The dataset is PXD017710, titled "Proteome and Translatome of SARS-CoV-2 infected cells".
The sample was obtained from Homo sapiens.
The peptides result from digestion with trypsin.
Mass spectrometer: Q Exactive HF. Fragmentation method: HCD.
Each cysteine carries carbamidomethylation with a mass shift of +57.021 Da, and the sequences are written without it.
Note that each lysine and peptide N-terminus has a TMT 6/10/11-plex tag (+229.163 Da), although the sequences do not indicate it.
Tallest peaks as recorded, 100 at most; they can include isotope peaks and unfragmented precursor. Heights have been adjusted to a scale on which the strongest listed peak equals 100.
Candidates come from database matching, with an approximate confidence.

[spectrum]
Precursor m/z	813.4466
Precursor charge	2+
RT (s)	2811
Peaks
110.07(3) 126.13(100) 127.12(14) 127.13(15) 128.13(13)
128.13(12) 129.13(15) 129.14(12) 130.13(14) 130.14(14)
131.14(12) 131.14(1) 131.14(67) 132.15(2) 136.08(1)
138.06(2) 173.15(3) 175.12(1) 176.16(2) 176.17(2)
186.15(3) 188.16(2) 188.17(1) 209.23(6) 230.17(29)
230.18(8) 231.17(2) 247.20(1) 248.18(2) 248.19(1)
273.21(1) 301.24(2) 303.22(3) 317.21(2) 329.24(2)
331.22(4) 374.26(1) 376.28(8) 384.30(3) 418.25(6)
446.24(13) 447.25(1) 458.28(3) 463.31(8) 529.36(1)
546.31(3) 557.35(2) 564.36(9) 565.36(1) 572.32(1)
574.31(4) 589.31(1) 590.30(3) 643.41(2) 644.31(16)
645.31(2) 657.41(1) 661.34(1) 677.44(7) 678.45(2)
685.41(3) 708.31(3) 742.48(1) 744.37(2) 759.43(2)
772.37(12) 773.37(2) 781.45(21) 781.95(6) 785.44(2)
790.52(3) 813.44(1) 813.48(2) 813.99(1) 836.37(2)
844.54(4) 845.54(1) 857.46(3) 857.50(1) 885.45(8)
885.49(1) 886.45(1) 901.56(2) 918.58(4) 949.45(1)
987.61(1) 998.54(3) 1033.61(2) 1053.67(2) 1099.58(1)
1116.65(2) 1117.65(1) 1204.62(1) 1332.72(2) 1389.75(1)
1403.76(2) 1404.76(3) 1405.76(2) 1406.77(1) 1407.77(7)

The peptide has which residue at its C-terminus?
Lysine, symbol K.

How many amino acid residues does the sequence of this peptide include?
10 residues.

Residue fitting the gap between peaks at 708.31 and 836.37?
The residue matching the gap of 128.06 is glutamine (Q), residue mass 128.06.

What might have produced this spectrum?
TDM(+15.99)DQIITSK [very high, 99%]

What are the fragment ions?
y1 376.28; y2 463.31; y3 564.36; y4 677.44; y5 790.52; y6 918.58; y7 1033.61; b1 331.22; b2 446.24; b4 708.31; b5 836.37; b6 949.45; y6-NH3 901.56; y8-CH4SO 1116.65; b4-CH4SO 644.31; b5-CH4SO 772.37; b6-CH4SO 885.45; b7-CH4SO 998.54; b8-CH4SO 1099.58; a1 303.22; a2 418.25; prec-CH4SO^2 781.45; cleaved tag 230.17; reporter ion 126.13; reporter ion 127.12; reporter ion 127.13; reporter ion 128.13; reporter ion 128.13; reporter ion 129.13; reporter ion 129.14; reporter ion 130.13; reporter ion 130.14; reporter ion 131.14; reporter ion 131.14; reporter ion 131.14; reporter ion+i 132.15; cleaved tag+i 231.17; b2+i 447.25; y3+i 565.36; b4-CH4SO+i 645.31; y4+i 678.45; b5-CH4SO+i 773.37; prec-CH4SO^2+i 781.95; b6-CH4SO+i 886.45; y8-CH4SO+i 1117.65

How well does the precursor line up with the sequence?
The m/z should be 813.4447 in theory, so the error is +2.4 ppm.

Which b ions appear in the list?
b1, b2, b4, b5 and b6.

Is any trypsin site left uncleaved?
Zero missed sites.

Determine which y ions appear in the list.
y1, y2, y3, y4, y5, y6 and y7.